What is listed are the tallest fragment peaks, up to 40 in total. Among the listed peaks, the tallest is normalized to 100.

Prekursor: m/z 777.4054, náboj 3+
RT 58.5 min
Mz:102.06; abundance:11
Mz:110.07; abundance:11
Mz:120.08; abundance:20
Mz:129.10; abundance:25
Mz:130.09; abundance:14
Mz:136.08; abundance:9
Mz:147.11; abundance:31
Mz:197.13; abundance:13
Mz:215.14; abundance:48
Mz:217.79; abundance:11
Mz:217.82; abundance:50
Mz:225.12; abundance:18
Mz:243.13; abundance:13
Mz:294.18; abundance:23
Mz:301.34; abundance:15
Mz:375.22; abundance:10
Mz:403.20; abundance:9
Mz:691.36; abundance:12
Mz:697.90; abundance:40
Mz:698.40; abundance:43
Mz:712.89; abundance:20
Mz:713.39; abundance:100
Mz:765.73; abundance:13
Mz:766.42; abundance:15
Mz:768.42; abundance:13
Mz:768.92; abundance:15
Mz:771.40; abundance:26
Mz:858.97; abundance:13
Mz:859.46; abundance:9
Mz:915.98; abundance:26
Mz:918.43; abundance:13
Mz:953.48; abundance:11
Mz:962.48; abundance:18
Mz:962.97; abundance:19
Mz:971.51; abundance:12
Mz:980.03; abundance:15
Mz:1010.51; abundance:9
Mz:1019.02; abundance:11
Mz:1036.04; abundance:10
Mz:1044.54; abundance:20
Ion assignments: 147.11: y1; 294.18: y2; 697.90: y11++; 766.42: y12++; 858.97: y14++; 915.98: y15++; 980.03: y16++; 1044.54: y17++; 243.13: b2; 962.48: b16++; 1019.02: b17++; 129.10: y1-H2O; 130.09: y1-NH3; 971.51: y16-NH3++; 1036.04: y17-NH3++; 225.12: b2-H2O; 953.48: b16-H2O++; 1010.51: b17-NH3++; 102.06: a1; 215.14: a2; 771.40: p-H2O+++; 110.07: immonium H; 120.08: immonium F; 698.40: y11++ 13C
Peptide: ELEQNANHPHRIEIQNIFK
Assignment confidence: 0.99
Other candidates: -
Modified residues: none
Formula: C102H160N32O31
Monoisotopic mass: 2329.1927 Da
Precursor error: +0.7 ppm
Intensity explained: 59%
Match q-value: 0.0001
Protein: BAG family molecular chaperone regulator 5 (Bag5, Q8CI32)
Residues: 81-99
Order not fixed by the main ion series: E1-L2, A6-N7, P9-N16

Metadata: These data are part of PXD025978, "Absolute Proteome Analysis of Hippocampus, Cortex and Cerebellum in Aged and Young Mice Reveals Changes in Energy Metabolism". Biological source: Mus musculus. Sample details: strain: C57BL/10J; extract: SDS lysate, MED FASP LysC and trypsin digest. Proteolytic enzyme: trypsin. Fragmentation: HCD; instrument: Q Exactive HF.